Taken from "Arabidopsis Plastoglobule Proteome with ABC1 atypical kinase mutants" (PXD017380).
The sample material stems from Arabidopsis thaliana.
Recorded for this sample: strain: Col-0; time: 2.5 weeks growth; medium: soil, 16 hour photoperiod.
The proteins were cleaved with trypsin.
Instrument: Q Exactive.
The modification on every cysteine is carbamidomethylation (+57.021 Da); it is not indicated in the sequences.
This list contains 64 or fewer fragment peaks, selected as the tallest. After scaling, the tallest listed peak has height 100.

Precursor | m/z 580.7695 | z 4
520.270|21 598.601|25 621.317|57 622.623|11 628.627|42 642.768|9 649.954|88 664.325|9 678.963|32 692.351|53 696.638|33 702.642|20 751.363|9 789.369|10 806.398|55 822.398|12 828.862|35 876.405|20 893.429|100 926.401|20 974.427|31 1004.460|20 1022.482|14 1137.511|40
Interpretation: TIASPGHGIM(ox)AMDESNATCGKR
Conf.: 60%
Other possibilities: TIASPGHGIMAM(ox)DESNATCGKR (35%)
Neutral mass: 2319.049 Da
What each peak is (best match): 520.270: y4, 598.601: y16^3, 621.317: y5, 649.954: y18^3, 678.963: y19^3, 692.351: y6, 702.642: y20^3, 789.369: y7-NH3, 806.398: y7, 828.862: y15^2, 876.405: y8-NH3, 893.429: y8, 974.427: y18^2, 1004.460: y9-H2O, 1022.482: y9, 1137.511: y10